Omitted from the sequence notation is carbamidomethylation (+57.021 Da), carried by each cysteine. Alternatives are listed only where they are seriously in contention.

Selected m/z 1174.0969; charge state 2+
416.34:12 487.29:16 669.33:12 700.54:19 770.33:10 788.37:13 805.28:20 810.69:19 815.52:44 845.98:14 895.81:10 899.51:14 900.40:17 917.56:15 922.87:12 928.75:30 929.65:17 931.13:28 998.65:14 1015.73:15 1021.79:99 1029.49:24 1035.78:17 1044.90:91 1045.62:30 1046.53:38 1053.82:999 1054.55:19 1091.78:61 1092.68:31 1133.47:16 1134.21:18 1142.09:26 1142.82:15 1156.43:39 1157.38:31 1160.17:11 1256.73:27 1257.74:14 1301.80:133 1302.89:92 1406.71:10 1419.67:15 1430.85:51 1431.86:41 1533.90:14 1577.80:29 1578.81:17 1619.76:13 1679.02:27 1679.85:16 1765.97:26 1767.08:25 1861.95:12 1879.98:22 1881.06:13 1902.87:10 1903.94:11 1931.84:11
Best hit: LQPENSTM(+15.99)EPIYLDNVAVIGK (prob. 99%)
Chemical formula: C103H167N25O35S
Precursor mass error: +0.7 ppm
Matched intensity: 75%
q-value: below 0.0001
Organism: Staphylococcus aureus
Residues the ladder does not order: L1-Q2, P3-E4, P10-I11, N15-A17, V18-K21
Fragment ions: y19(2+) at 1053.82; y12 at 1301.80; y12 13C at 1302.89; y19-H2O(2+) at 1044.90; y10 at 1091.78; y13 at 1430.85; y8 at 815.52; y13 13C at 1431.86; b9 at 1046.53; y10 13C at 1092.68; y9 at 928.75; y14 at 1577.80; y15 at 1679.02; b11 at 1256.73; y16 at 1765.97; y16 13C at 1767.08; b9-NH3 at 1029.49; y17 at 1879.98; y7 at 700.54; y9 13C at 929.65; y14 13C at 1578.81; y15 13C at 1679.85; b12 at 1419.67; b11 13C at 1257.74; y17 13C at 1881.06; y4 at 416.34

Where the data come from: The sample under study is from Staphylococcus aureus subsp. aureus str. Newman. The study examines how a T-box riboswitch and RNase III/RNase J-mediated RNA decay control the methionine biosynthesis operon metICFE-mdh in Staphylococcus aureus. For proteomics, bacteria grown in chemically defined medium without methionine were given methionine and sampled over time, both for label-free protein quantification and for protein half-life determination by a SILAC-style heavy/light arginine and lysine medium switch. Protein cleavage by trypsin. Fragmentation mode: CID. Fragment tolerance: 0.5 m/z.